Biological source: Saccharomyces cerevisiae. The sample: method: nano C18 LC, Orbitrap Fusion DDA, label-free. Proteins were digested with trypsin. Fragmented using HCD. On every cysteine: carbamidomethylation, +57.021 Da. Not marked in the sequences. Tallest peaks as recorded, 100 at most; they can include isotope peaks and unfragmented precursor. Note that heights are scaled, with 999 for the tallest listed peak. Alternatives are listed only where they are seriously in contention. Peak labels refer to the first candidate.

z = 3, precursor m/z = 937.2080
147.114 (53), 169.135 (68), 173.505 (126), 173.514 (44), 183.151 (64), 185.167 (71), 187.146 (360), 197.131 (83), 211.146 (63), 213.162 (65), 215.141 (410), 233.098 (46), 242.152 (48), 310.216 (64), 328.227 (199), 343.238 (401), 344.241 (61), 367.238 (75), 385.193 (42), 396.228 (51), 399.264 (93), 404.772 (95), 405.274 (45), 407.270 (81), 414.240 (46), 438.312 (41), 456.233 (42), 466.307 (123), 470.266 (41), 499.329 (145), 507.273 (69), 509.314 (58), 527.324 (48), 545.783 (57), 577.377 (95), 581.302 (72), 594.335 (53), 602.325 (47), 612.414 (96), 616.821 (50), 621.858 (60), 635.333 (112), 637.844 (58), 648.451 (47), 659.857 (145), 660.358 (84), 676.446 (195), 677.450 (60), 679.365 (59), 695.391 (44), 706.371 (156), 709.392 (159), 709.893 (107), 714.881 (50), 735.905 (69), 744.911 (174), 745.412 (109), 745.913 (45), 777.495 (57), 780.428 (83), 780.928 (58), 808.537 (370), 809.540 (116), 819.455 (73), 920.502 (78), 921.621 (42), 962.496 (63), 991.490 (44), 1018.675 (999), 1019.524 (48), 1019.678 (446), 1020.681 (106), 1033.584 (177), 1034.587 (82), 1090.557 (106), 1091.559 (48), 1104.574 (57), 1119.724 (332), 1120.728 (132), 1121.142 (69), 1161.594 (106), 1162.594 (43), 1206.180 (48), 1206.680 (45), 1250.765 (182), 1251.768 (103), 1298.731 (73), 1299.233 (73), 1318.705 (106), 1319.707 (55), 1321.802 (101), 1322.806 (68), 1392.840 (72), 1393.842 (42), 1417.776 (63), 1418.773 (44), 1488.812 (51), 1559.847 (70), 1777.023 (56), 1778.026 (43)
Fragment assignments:
147.114 → y1
183.151 → int LP-CO
185.167 → int VI-CO
187.146 → a2
197.131 → b2-H2O
211.146 → int LP
213.162 → int VI
215.141 → b2
233.098 → int MT
242.152 → int IAG
310.216 → b3-H2O
328.227 → b3
343.238 → y3
344.241 → y3 13C
367.238 → int PVIG
385.193 → int PGMV
399.264 → b4
404.772 → y8^2
405.274 → y8^2 13C
407.270 → int PLPV
456.233 → int PGMVA
466.307 → int PVIGV
499.329 → y5
509.314 → b6-H2O
527.324 → b6
577.377 → int PLPVIG
594.335 → b14^2
612.414 → y6
659.857 → b15^2
660.358 → b15^2 13C
709.392 → b16^2
709.893 → b16^2 13C
735.905 → b17-H2O^2
744.911 → b17^2
745.412 → b17^2 13C
745.913 → b17^2 13C2
780.428 → b18^2
780.928 → b18^2 13C
808.537 → y8
809.540 → y8 13C
920.502 → b11
921.621 → y9
1018.675 → y10
1019.678 → y10 13C
1020.681 → y10 13C2
1033.584 → b12
1034.587 → b12 13C
1119.724 → y11
1120.728 → y11 13C
1206.180 → y26^2
1206.680 → y26^2 13C
1250.765 → y12
1251.768 → y12 13C
1318.705 → b15
1319.707 → b15 13C
1321.802 → y13
1322.806 → y13 13C
1392.840 → y14
1393.842 → y14 13C
1417.776 → b16
1418.773 → b16 13C
1488.812 → b17
1559.847 → b18
1777.023 → y18
1778.026 → y18 13C
Top candidate: TIIAGAGGAAHLPGMVAAMTPLPVIGVPVK (99%)
Mods: none
Elemental formula: C128H217N33O33S2
Calculated monoisotopic mass: 2808.5758 Da
Precursor error: +9.4 ppm
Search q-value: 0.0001
Observed mass: 2808.602 Da
Order taken from the database: T1-I2, G5-A6, G7-H11, P13-G14, P23-V24, G26-V27, P28-V29